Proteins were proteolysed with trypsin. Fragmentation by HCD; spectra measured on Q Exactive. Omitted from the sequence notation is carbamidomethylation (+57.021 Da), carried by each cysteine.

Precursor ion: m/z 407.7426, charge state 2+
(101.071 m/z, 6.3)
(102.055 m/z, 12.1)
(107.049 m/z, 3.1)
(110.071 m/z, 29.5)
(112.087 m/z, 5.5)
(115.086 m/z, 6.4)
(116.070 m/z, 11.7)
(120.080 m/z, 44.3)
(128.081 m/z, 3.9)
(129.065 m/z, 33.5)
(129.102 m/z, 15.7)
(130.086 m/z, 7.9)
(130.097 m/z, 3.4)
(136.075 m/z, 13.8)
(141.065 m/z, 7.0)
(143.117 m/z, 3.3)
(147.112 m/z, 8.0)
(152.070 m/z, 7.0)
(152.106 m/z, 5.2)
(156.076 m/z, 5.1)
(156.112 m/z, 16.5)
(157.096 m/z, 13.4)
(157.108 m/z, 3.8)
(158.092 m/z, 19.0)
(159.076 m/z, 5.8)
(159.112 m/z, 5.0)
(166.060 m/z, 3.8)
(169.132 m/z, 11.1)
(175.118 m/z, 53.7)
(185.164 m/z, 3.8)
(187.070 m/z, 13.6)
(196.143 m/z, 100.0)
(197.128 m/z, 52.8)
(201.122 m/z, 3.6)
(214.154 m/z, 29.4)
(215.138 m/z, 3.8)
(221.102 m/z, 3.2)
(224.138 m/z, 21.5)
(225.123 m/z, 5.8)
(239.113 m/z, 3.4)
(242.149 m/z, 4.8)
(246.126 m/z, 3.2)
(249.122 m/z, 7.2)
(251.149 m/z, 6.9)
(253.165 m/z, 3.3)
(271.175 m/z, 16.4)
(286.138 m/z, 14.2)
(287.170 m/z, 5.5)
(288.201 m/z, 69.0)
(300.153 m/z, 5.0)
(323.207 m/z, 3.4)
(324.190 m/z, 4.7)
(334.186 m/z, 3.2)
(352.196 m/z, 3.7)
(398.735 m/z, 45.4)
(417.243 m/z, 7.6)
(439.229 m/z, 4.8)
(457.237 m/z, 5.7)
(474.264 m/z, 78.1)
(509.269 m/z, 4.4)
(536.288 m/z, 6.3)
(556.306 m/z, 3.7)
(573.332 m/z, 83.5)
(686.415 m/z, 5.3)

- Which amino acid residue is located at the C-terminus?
  Residue: arginine (R).

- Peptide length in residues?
  The peptide is 7 residues long.

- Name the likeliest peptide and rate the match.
  QIVGELR
Estimated confidence: almost certain, 98%
Alternative assignments: none found

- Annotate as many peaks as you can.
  {"a1": 101.07, "immonium E": 102.06, "immonium R-NH3": 112.09, "internal VG-CO": 129.10, "internal VG": 157.10, "y1-H2O": 157.11, "y1-NH3": 158.09, "internal GE-CO": 159.08, "y1": 175.12, "internal GE": 187.07, "a2": 214.15, "b2-H2O": 224.14, "b2-NH3": 225.12, "b2": 242.15, "y2-NH3": 271.18, "internal VGE": 286.14, "y5++": 287.17, "y2": 288.20, "internal GEL": 300.15, "b3-H2O": 323.21, "b3-NH3": 324.19, "precursor-H2O++": 398.74, "y3": 417.24, "y4-NH3": 457.24, "y4": 474.26, "b5-H2O": 509.27, "y5-NH3": 556.31, "y5": 573.33, "y6": 686.42}

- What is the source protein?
  F-actin-capping protein subunit beta (bma-cap-2, A0A0H5S6L4), residues 239 to 245.